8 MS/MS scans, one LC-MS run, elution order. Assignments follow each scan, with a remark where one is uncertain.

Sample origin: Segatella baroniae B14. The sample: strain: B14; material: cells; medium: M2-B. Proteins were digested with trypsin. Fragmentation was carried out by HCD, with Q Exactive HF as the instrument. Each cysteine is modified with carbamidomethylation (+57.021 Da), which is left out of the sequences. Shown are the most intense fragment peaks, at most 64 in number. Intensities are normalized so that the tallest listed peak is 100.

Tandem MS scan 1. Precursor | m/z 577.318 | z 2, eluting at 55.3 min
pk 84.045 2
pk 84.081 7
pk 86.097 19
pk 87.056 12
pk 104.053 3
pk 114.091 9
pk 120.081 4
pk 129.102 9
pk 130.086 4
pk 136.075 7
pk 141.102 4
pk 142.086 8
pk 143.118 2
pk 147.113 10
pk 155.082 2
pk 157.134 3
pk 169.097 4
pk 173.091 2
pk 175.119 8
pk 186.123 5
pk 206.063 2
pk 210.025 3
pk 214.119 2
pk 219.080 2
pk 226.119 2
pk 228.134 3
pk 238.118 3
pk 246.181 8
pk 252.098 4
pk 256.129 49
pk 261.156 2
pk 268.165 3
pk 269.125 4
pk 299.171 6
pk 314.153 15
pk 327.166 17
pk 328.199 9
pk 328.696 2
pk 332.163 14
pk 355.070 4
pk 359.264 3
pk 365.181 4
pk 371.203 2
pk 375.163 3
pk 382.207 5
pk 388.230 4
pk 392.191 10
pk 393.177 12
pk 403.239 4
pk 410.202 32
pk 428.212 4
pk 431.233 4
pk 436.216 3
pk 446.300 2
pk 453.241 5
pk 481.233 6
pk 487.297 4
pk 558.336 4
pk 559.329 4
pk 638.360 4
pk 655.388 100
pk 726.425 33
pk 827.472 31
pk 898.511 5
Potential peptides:
* [Formyl]-INATAPAVNVR (confidence 90%)
Chemical formula: C49H84N16O16 | Cleavages seen: 9 of 10 | From protein: Small heat shock protein (hsp20, D8DTJ5) | Residues: 30-40
Annotated peaks:
pk 84.045 2 [unknown]
pk 84.081 7 [unknown]
pk 86.097 19 [immonium L/I]
pk 87.056 12 [immonium N]
pk 104.053 3 [unknown]
pk 114.091 9 [a1]
pk 120.081 4 [unknown]
pk 129.102 9 [unknown]
pk 130.086 4 [unknown]
pk 136.075 7 [unknown]
pk 141.102 4 [internal-AP-CO]
pk 142.086 8 [b1]
pk 143.118 2 [unknown]
pk 147.113 10 [unknown]
pk 155.082 2 [internal-AT-H2O]
pk 157.134 3 [unknown]
pk 169.097 4 [internal-AP]
pk 173.091 2 [internal-AT]
pk 175.119 8 [y1]
pk 186.123 5 [internal-VN-CO]
pk 206.063 2 [unknown]
pk 210.025 3 [unknown]
pk 214.119 2 [internal-VN]
pk 219.080 2 [unknown]
pk 226.119 2 [unknown]
pk 228.134 3 [a2]
pk 238.118 3 [b2-H2O]
pk 246.181 8 [unknown]
pk 252.098 4 [unknown]
pk 256.129 49 [b2]
pk 261.156 2 [unknown]
pk 268.165 3 [internal-PAV]
pk 269.125 4 [unknown]
pk 299.171 6 [a3]
pk 314.153 15 [unknown]
pk 327.166 17 [b3]
pk 328.199 9 [y6 2+]
pk 328.696 2 [unknown]
pk 332.163 14 [unknown]
pk 355.070 4 [unknown]
pk 359.264 3 [unknown]
pk 365.181 4 [unknown]
pk 371.203 2 [y3-NH3]
pk 375.163 3 [unknown]
pk 382.207 5 [internal-PAVN]
pk 388.230 4 [y3]
pk 392.191 10 [unknown]
pk 393.177 12 [unknown]
pk 403.239 4 [unknown]
pk 410.202 32 [b4-H2O]
pk 428.212 4 [b4]
pk 431.233 4 [unknown]
pk 436.216 3 [unknown]
pk 446.300 2 [unknown]
pk 453.241 5 [unknown]
pk 481.233 6 [unknown]
pk 487.297 4 [y4]
pk 558.336 4 [y5]
pk 559.329 4 [unknown]
pk 638.360 4 [y6-NH3]
pk 655.388 100 [y6]
pk 726.425 33 [y7]
pk 827.472 31 [y8]
pk 898.511 5 [y9]

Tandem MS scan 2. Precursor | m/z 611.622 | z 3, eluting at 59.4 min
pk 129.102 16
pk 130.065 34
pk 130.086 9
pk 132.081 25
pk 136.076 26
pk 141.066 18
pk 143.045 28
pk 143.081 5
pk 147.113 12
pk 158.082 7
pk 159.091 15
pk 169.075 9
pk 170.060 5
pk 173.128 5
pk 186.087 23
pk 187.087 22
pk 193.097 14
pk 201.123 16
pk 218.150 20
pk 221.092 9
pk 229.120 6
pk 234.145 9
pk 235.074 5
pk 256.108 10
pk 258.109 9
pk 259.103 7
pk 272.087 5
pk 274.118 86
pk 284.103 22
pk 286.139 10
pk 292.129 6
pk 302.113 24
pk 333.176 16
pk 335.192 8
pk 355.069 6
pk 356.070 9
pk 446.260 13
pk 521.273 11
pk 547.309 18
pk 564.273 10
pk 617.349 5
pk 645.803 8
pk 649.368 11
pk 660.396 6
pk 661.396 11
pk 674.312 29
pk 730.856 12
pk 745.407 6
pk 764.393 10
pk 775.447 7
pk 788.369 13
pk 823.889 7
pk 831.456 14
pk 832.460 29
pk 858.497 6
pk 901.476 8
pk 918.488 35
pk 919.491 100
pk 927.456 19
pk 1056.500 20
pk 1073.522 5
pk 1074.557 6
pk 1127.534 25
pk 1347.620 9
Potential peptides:
* GGAADLGYAEYDKWTSK via the M+1 peak (confidence 99%)
Chemical formula: C82H118N20O28 | Cleavages seen: 14 of 16 | From protein: Uncharacterized protein (PBR_1091, D8E002) | Residues: 174-190
Annotated peaks:
pk 129.102 16 [y1-H2O]
pk 130.065 34 [unknown]
pk 130.086 9 [y1-NH3]
pk 132.081 25 [unknown]
pk 136.076 26 [immonium Y]
pk 141.066 18 [unknown]
pk 143.045 28 [unknown]
pk 143.081 5 [unknown]
pk 147.113 12 [y1]
pk 158.082 7 [unknown]
pk 159.091 15 [immonium W]
pk 169.075 9 [unknown]
pk 170.060 5 [unknown]
pk 173.128 5 [unknown]
pk 186.087 23 [b3]
pk 187.087 22 [unknown]
pk 193.097 14 [unknown]
pk 201.123 16 [unknown]
pk 218.150 20 [unknown]
pk 221.092 9 [unknown]
pk 229.120 6 [unknown]
pk 234.145 9 [y2]
pk 235.074 5 [unknown]
pk 256.108 10 [unknown]
pk 258.109 9 [internal-AAD]
pk 259.103 7 [unknown]
pk 272.087 5 [unknown]
pk 274.118 86 [unknown]
pk 284.103 22 [unknown]
pk 286.139 10 [internal-DLG]
pk 292.129 6 [internal-GYA]
pk 302.113 24 [unknown]
pk 333.176 16 [unknown]
pk 335.192 8 [y3]
pk 355.069 6 [unknown]
pk 356.070 9 [unknown]
pk 446.260 13 [unknown]
pk 521.273 11 [y4]
pk 547.309 18 [unknown]
pk 564.273 10 [y9 2+]
pk 617.349 5 [unknown]
pk 645.803 8 [y10 2+]
pk 649.368 11 [y5]
pk 660.396 6 [unknown]
pk 661.396 11 [unknown]
pk 674.312 29 [y11 2+]
pk 730.856 12 [y12 2+]
pk 745.407 6 [unknown]
pk 764.393 10 [y6]
pk 775.447 7 [unknown]
pk 788.369 13 [y13 2+]
pk 823.889 7 [y14 2+]
pk 831.456 14 [unknown]
pk 832.460 29 [unknown]
pk 858.497 6 [unknown]
pk 901.476 8 [unknown]
pk 918.488 35 [unknown]
pk 919.491 100 [unknown]
pk 927.456 19 [y7]
pk 1056.500 20 [y8]
pk 1073.522 5 [unknown]
pk 1074.557 6 [unknown]
pk 1127.534 25 [y9]
pk 1347.620 9 [y11]

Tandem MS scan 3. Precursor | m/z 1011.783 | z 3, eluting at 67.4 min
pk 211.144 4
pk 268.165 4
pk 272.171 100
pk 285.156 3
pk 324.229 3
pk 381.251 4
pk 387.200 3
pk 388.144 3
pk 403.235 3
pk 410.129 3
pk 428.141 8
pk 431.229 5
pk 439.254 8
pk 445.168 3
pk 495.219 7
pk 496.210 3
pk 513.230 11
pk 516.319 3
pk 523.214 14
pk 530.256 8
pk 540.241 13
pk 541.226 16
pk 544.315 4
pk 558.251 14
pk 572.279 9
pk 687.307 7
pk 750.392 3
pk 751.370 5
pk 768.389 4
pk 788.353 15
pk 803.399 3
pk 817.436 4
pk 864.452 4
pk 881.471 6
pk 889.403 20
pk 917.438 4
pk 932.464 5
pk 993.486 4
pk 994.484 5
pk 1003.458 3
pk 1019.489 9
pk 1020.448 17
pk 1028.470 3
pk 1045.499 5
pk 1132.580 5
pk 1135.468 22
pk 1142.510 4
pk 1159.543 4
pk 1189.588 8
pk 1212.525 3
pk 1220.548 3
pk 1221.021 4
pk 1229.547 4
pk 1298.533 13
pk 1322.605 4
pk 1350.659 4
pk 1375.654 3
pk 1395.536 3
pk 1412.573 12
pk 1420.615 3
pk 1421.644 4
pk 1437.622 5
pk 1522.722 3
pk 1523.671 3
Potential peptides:
* TGDNGLP[Oxidation]LIDSYNNQNYDMTTDNADPR via the M+3 peak (confidence 90%)
Chemical formula: C124H188N36O51S | Cleavages seen: 13 of 26 | From protein: SusD/RagB family protein (PBR_2401, D8DUK8) | Residues: 338-364
Annotated peaks:
pk 211.144 4 [unknown]
pk 268.165 4 [unknown]
pk 272.171 100 [y2]
pk 285.156 3 [internal-NGL]
pk 324.229 3 [unknown]
pk 381.251 4 [unknown]
pk 387.200 3 [y3]
pk 388.144 3 [b4]
pk 403.235 3 [unknown]
pk 410.129 3 [unknown]
pk 428.141 8 [b5-NH3]
pk 431.229 5 [unknown]
pk 439.254 8 [unknown]
pk 445.168 3 [b5]
pk 495.219 7 [unknown]
pk 496.210 3 [unknown]
pk 513.230 11 [unknown]
pk 516.319 3 [unknown]
pk 523.214 14 [unknown]
pk 530.256 8 [a6]
pk 540.241 13 [b6-H2O]
pk 541.226 16 [b6-NH3]
pk 544.315 4 [unknown]
pk 558.251 14 [b6]
pk 572.279 9 [y5]
pk 687.307 7 [y6]
pk 750.392 3 [unknown]
pk 751.370 5 [unknown]
pk 768.389 4 [unknown]
pk 788.353 15 [y7]
pk 803.399 3 [unknown]
pk 817.436 4 [unknown]
pk 864.452 4 [unknown]
pk 881.471 6 [unknown]
pk 889.403 20 [y8]
pk 917.438 4 [unknown]
pk 932.464 5 [unknown]
pk 993.486 4 [unknown]
pk 994.484 5 [b10-H2O]
pk 1003.458 3 [unknown]
pk 1019.489 9 [unknown]
pk 1020.448 17 [y9]
pk 1028.470 3 [unknown]
pk 1045.499 5 [unknown]
pk 1132.580 5 [unknown]
pk 1135.468 22 [y10]
pk 1142.510 4 [unknown]
pk 1159.543 4 [unknown]
pk 1189.588 8 [unknown]
pk 1212.525 3 [unknown]
pk 1220.548 3 [unknown]
pk 1221.021 4 [unknown]
pk 1229.547 4 [unknown]
pk 1298.533 13 [y11]
pk 1322.605 4 [unknown]
pk 1350.659 4 [unknown]
pk 1375.654 3 [unknown]
pk 1395.536 3 [y12-NH3]
pk 1412.573 12 [y12]
pk 1420.615 3 [unknown]
pk 1421.644 4 [unknown]
pk 1437.622 5 [unknown]
pk 1522.722 3 [unknown]
pk 1523.671 3 [unknown]

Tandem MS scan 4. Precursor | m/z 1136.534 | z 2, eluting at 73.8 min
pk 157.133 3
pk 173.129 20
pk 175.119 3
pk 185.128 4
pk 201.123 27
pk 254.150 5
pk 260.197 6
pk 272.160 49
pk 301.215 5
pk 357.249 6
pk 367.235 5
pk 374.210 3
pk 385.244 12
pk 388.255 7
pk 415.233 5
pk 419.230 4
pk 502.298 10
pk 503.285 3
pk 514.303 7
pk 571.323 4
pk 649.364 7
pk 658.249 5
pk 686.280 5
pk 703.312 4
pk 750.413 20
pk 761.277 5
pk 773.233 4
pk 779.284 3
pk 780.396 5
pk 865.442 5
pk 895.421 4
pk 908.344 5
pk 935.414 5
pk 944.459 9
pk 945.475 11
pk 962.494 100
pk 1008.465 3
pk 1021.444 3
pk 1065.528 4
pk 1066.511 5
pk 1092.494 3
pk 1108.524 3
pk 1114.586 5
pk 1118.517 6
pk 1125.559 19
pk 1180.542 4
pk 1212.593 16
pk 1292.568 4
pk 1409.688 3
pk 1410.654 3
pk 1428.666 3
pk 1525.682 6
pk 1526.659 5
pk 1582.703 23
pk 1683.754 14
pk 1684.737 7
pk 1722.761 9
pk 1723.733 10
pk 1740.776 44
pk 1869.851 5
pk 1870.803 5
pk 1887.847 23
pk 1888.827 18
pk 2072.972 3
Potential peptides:
* TVALFGTGD[Dehydrated]SESYPDTFNGALK (confidence 75%)
* TVALFGTGDS[Dehydrated]ESYPDTFNGALK (confidence 10%)
* TVALFGTGDSE[Dehydrated]SYPDTFNGALK (confidence 5%)
From protein: Flavodoxin (PBR_2474, D8DZB4) | Residues: 79-100
Annotated peaks (first sequence):
pk 157.133 3 [internal-AL-CO]
pk 173.129 20 [a2]
pk 175.119 3 [unknown]
pk 185.128 4 [internal-AL]
pk 201.123 27 [b2]
pk 254.150 5 [b3-H2O]
pk 260.197 6 [y2]
pk 272.160 49 [b3]
pk 301.215 5 [unknown]
pk 357.249 6 [a4]
pk 367.235 5 [b4-H2O]
pk 374.210 3 [unknown]
pk 385.244 12 [b4]
pk 388.255 7 [y4]
pk 415.233 5 [unknown]
pk 419.230 4 [internal-LFGT]
pk 502.298 10 [y5]
pk 503.285 3 [unknown]
pk 514.303 7 [b5-H2O]
pk 571.323 4 [b6-H2O]
pk 649.364 7 [y6]
pk 658.249 5 [unknown]
pk 686.280 5 [unknown]
pk 703.312 4 [unknown]
pk 750.413 20 [y7]
pk 761.277 5 [unknown]
pk 773.233 4 [unknown]
pk 779.284 3 [unknown]
pk 780.396 5 [unknown]
pk 865.442 5 [y8]
pk 895.421 4 [unknown]
pk 908.344 5 [unknown]
pk 935.414 5 [y18-H2O 2+]
pk 944.459 9 [unknown]
pk 945.475 11 [y9-NH3]
pk 962.494 100 [y9]
pk 1008.465 3 [unknown]
pk 1021.444 3 [unknown]
pk 1065.528 4 [unknown]
pk 1066.511 5 [unknown]
pk 1092.494 3 [unknown]
pk 1108.524 3 [y10-NH3]
pk 1114.586 5 [unknown]
pk 1118.517 6 [unknown]
pk 1125.559 19 [y10]
pk 1180.542 4 [unknown]
pk 1212.593 16 [y11]
pk 1292.568 4 [b13-H2O]
pk 1409.688 3 [unknown]
pk 1410.654 3 [y13-H2O]
pk 1428.666 3 [y13]
pk 1525.682 6 [y14]
pk 1526.659 5 [unknown]
pk 1582.703 23 [y15]
pk 1683.754 14 [y16]
pk 1684.737 7 [unknown]
pk 1722.761 9 [y17-H2O]
pk 1723.733 10 [y17-NH3]
pk 1740.776 44 [y17]
pk 1869.851 5 [unknown]
pk 1870.803 5 [y18-NH3]
pk 1887.847 23 [y18]
pk 1888.827 18 [unknown]
pk 2072.972 3 [unknown]

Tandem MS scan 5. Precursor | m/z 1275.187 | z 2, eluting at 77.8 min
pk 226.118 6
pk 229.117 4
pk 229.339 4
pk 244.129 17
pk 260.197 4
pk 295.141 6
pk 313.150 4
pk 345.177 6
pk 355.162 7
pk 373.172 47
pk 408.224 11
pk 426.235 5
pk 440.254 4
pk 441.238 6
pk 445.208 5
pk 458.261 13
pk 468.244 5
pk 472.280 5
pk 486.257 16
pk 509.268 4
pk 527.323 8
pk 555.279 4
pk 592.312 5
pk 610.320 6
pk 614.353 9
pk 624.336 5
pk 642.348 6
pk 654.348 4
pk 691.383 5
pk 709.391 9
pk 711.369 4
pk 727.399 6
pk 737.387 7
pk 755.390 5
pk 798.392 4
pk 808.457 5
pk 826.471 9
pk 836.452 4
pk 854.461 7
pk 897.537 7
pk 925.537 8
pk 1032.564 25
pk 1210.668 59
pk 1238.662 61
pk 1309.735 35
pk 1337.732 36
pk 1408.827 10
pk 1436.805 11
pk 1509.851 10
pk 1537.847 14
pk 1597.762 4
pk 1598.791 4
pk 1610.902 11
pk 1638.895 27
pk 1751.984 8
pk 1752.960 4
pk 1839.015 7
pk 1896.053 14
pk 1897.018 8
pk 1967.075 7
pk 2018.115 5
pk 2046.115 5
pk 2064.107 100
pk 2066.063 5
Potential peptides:
* SGVEIPAGSITTVVPTDLAVSPS[Formyl]PVK (confidence 55%)
* SGVEIPAGSITTVVPTDLAVS[Formyl]PSPVK (confidence 30%)
* other (confidence 15%)
From protein: Putative polygalacturonase (PBR_0366, D8DY17) | Residues: 284-309
Annotated peaks (first sequence):
pk 226.118 6 [b3-H2O]
pk 229.117 4 [internal-VE]
pk 229.339 4 [unknown]
pk 244.129 17 [b3]
pk 260.197 4 [unknown]
pk 295.141 6 [unknown]
pk 313.150 4 [internal-PAGS]
pk 345.177 6 [a4]
pk 355.162 7 [b4-H2O]
pk 373.172 47 [b4]
pk 408.224 11 [unknown]
pk 426.235 5 [internal-PAGSI]
pk 440.254 4 [y4-H2O]
pk 441.238 6 [y4-NH3]
pk 445.208 5 [unknown]
pk 458.261 13 [y4]
pk 468.244 5 [b5-H2O]
pk 472.280 5 [unknown]
pk 486.257 16 [b5]
pk 509.268 4 [unknown]
pk 527.323 8 [unknown]
pk 555.279 4 [unknown]
pk 592.312 5 [unknown]
pk 610.320 6 [unknown]
pk 614.353 9 [unknown]
pk 624.336 5 [y6-H2O]
pk 642.348 6 [y6]
pk 654.348 4 [b7]
pk 691.383 5 [unknown]
pk 709.391 9 [unknown]
pk 711.369 4 [b8]
pk 727.399 6 [unknown]
pk 737.387 7 [unknown]
pk 755.390 5 [unknown]
pk 798.392 4 [b9]
pk 808.457 5 [unknown]
pk 826.471 9 [unknown]
pk 836.452 4 [unknown]
pk 854.461 7 [unknown]
pk 897.537 7 [unknown]
pk 925.537 8 [y9]
pk 1032.564 25 [y21 2+]
pk 1210.668 59 [unknown]
pk 1238.662 61 [y12]
pk 1309.735 35 [unknown]
pk 1337.732 36 [y13]
pk 1408.827 10 [unknown]
pk 1436.805 11 [y14]
pk 1509.851 10 [unknown]
pk 1537.847 14 [y15]
pk 1597.762 4 [unknown]
pk 1598.791 4 [unknown]
pk 1610.902 11 [unknown]
pk 1638.895 27 [y16]
pk 1751.984 8 [y17]
pk 1752.960 4 [unknown]
pk 1839.015 7 [y18]
pk 1896.053 14 [y19]
pk 1897.018 8 [unknown]
pk 1967.075 7 [y20]
pk 2018.115 5 [unknown]
pk 2046.115 5 [y21-H2O]
pk 2064.107 100 [y21]
pk 2066.063 5 [unknown]

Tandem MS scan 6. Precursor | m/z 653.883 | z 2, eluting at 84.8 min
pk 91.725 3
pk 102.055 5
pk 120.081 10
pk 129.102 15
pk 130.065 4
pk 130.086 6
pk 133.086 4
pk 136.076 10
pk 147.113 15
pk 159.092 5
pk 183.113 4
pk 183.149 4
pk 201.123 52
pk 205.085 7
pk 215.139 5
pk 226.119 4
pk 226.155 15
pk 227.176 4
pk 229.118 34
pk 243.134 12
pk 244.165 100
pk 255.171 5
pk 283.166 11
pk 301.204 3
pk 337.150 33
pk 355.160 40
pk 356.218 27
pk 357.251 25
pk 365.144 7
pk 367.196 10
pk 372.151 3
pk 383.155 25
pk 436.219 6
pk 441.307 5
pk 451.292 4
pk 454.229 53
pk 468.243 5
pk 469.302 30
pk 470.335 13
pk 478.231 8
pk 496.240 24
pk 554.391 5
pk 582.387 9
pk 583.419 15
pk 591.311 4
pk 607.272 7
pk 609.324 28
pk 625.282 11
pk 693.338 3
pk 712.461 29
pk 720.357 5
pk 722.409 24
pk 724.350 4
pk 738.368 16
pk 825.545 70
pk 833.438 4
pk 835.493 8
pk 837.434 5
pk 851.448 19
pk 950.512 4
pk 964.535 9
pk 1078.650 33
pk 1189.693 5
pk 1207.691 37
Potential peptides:
* VEN[Ammonia-loss]GVLEILLPK (confidence 75%)
* other (confidence 25%)
Annotated peaks:
pk 91.725 3 [unknown]
pk 102.055 5 [immonium E]
pk 120.081 10 [unknown]
pk 129.102 15 [y1-H2O]
pk 130.065 4 [unknown]
pk 130.086 6 [y1-NH3]
pk 133.086 4 [unknown]
pk 136.076 10 [unknown]
pk 147.113 15 [y1]
pk 159.092 5 [unknown]
pk 183.113 4 [unknown]
pk 183.149 4 [unknown]
pk 201.123 52 [a2]
pk 205.085 7 [unknown]
pk 215.139 5 [internal-LE-CO]
pk 226.119 4 [unknown]
pk 226.155 15 [y2-H2O]
pk 227.176 4 [internal-IL]
pk 229.118 34 [b2]
pk 243.134 12 [internal-LE]
pk 244.165 100 [y2]
pk 255.171 5 [unknown]
pk 283.166 11 [unknown]
pk 301.204 3 [unknown]
pk 337.150 33 [unknown]
pk 355.160 40 [a4]
pk 356.218 27 [internal-LEI]
pk 357.251 25 [y3]
pk 365.144 7 [b4-H2O]
pk 367.196 10 [internal-N[Ammonia-loss]GVL]
pk 372.151 3 [unknown]
pk 383.155 25 [b4]
pk 436.219 6 [unknown]
pk 441.307 5 [unknown]
pk 451.292 4 [unknown]
pk 454.229 53 [unknown]
pk 468.243 5 [unknown]
pk 469.302 30 [internal-LEIL]
pk 470.335 13 [y4]
pk 478.231 8 [unknown]
pk 496.240 24 [unknown]
pk 554.391 5 [unknown]
pk 582.387 9 [unknown]
pk 583.419 15 [y5]
pk 591.311 4 [unknown]
pk 607.272 7 [unknown]
pk 609.324 28 [unknown]
pk 625.282 11 [unknown]
pk 693.338 3 [unknown]
pk 712.461 29 [y6]
pk 720.357 5 [unknown]
pk 722.409 24 [unknown]
pk 724.350 4 [b7]
pk 738.368 16 [unknown]
pk 825.545 70 [y7]
pk 833.438 4 [unknown]
pk 835.493 8 [unknown]
pk 837.434 5 [b8]
pk 851.448 19 [unknown]
pk 950.512 4 [b9]
pk 964.535 9 [unknown]
pk 1078.650 33 [y10]
pk 1189.693 5 [unknown]
pk 1207.691 37 [y11]

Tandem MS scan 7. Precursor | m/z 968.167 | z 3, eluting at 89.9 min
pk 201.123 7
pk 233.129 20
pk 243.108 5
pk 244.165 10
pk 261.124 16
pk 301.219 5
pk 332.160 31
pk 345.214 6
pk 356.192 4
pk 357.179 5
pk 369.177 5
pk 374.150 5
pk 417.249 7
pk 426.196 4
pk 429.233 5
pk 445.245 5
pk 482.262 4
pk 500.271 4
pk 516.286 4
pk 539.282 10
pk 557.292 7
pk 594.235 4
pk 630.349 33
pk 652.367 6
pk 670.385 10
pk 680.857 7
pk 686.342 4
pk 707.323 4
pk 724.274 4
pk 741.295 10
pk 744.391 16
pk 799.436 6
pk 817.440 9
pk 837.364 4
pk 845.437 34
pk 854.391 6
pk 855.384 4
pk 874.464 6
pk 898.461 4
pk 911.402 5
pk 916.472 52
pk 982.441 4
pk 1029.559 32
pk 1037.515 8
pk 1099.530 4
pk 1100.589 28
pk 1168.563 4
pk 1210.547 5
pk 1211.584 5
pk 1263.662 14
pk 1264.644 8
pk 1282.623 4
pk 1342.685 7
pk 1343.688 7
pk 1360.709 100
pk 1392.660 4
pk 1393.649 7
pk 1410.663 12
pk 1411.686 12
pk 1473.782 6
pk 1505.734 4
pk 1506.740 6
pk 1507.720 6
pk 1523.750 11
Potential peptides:
* SLLDAGLFGYM[Oxidation]NQLPYAIATNPSTTPK via the M+3 peak (confidence 85%)
* other (confidence 15%)
Chemical formula: C131H203N31O41S | Cleavages seen: 19 of 26 | From protein: Na(+)-translocating NADH-quinone reductase subunit A (nqrA, D8DWC1) | Residues: 122-148
Annotated peaks:
pk 201.123 7 [b2]
pk 233.129 20 [internal-PY-CO]
pk 243.108 5 [internal-NQ]
pk 244.165 10 [y2]
pk 261.124 16 [internal-PY]
pk 301.219 5 [unknown]
pk 332.160 31 [internal-PYA]
pk 345.214 6 [y3]
pk 356.192 4 [internal-NQL]
pk 357.179 5 [internal-LDAG]
pk 369.177 5 [unknown]
pk 374.150 5 [unknown]
pk 417.249 7 [unknown]
pk 426.196 4 [unknown]
pk 429.233 5 [b4]
pk 445.245 5 [internal-LPYA]
pk 482.262 4 [b5-H2O]
pk 500.271 4 [b5]
pk 516.286 4 [unknown]
pk 539.282 10 [b6-H2O]
pk 557.292 7 [b6]
pk 594.235 4 [unknown]
pk 630.349 33 [y6]
pk 652.367 6 [b7-H2O]
pk 670.385 10 [b7]
pk 680.857 7 [y13 2+]
pk 686.342 4 [unknown]
pk 707.323 4 [unknown]
pk 724.274 4 [unknown]
pk 741.295 10 [unknown]
pk 744.391 16 [y7]
pk 799.436 6 [b8-H2O]
pk 817.440 9 [b8]
pk 837.364 4 [unknown]
pk 845.437 34 [y8]
pk 854.391 6 [unknown]
pk 855.384 4 [unknown]
pk 874.464 6 [b9]
pk 898.461 4 [y9-H2O]
pk 911.402 5 [unknown]
pk 916.472 52 [y9]
pk 982.441 4 [unknown]
pk 1029.559 32 [y10]
pk 1037.515 8 [b10]
pk 1099.530 4 [unknown]
pk 1100.589 28 [y11]
pk 1168.563 4 [unknown]
pk 1210.547 5 [unknown]
pk 1211.584 5 [unknown]
pk 1263.662 14 [y12]
pk 1264.644 8 [unknown]
pk 1282.623 4 [unknown]
pk 1342.685 7 [y13-H2O]
pk 1343.688 7 [y13-NH3]
pk 1360.709 100 [y13]
pk 1392.660 4 [unknown]
pk 1393.649 7 [unknown]
pk 1410.663 12 [unknown]
pk 1411.686 12 [unknown]
pk 1473.782 6 [y14]
pk 1505.734 4 [unknown]
pk 1506.740 6 [unknown]
pk 1507.720 6 [unknown]
pk 1523.750 11 [unknown]

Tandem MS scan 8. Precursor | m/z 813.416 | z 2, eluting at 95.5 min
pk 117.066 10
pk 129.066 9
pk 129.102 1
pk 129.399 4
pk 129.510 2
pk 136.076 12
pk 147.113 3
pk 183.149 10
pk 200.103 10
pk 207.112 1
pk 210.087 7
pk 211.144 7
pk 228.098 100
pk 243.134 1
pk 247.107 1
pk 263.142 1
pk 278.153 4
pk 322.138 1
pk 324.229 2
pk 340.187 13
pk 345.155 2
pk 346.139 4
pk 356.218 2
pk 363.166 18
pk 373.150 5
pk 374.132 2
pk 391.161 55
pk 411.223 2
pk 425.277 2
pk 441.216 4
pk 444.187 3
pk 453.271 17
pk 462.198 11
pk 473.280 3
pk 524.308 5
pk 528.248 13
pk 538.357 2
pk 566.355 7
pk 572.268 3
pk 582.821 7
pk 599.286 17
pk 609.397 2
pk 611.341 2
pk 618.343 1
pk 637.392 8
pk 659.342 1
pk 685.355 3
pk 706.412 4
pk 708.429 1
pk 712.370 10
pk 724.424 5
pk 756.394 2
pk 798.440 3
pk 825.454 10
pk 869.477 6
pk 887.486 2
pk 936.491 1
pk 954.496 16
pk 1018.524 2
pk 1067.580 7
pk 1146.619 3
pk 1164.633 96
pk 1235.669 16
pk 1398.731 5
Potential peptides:
* [Formyl]-AQYAPIELIASYMK (confidence 75%)
* other (confidence 25%)
Annotated peaks:
pk 117.066 10 [unknown]
pk 129.066 9 [unknown]
pk 129.102 1 [y1-H2O]
pk 129.399 4 [unknown]
pk 129.510 2 [unknown]
pk 136.076 12 [immonium Y]
pk 147.113 3 [y1]
pk 183.149 10 [internal-PI-CO]
pk 200.103 10 [a2]
pk 207.112 1 [unknown]
pk 210.087 7 [b2-H2O]
pk 211.144 7 [internal-PI]
pk 228.098 100 [b2]
pk 243.134 1 [internal-IE]
pk 247.107 1 [unknown]
pk 263.142 1 [unknown]
pk 278.153 4 [y2]
pk 322.138 1 [internal-ASY]
pk 324.229 2 [unknown]
pk 340.187 13 [internal-PIE]
pk 345.155 2 [unknown]
pk 346.139 4 [unknown]
pk 356.218 2 [internal-IEL]
pk 363.166 18 [a3]
pk 373.150 5 [b3-H2O]
pk 374.132 2 [b3-NH3]
pk 391.161 55 [b3]
pk 411.223 2 [internal-APIE]
pk 425.277 2 [unknown]
pk 441.216 4 [y3]
pk 444.187 3 [b4-H2O]
pk 453.271 17 [internal-PIEL]
pk 462.198 11 [b4]
pk 473.280 3 [unknown]
pk 524.308 5 [unknown]
pk 528.248 13 [y4]
pk 538.357 2 [unknown]
pk 566.355 7 [internal-PIELI]
pk 572.268 3 [unknown]
pk 582.821 7 [y10 2+]
pk 599.286 17 [y5]
pk 609.397 2 [unknown]
pk 611.341 2 [unknown]
pk 618.343 1 [y11 2+]
pk 637.392 8 [internal-PIELIA]
pk 659.342 1 [unknown]
pk 685.355 3 [unknown]
pk 706.412 4 [unknown]
pk 708.429 1 [unknown]
pk 712.370 10 [y6]
pk 724.424 5 [unknown]
pk 756.394 2 [unknown]
pk 798.440 3 [unknown]
pk 825.454 10 [y7]
pk 869.477 6 [unknown]
pk 887.486 2 [unknown]
pk 936.491 1 [y8-H2O]
pk 954.496 16 [y8]
pk 1018.524 2 [unknown]
pk 1067.580 7 [y9]
pk 1146.619 3 [y10-H2O]
pk 1164.633 96 [y10]
pk 1235.669 16 [y11]
pk 1398.731 5 [y12]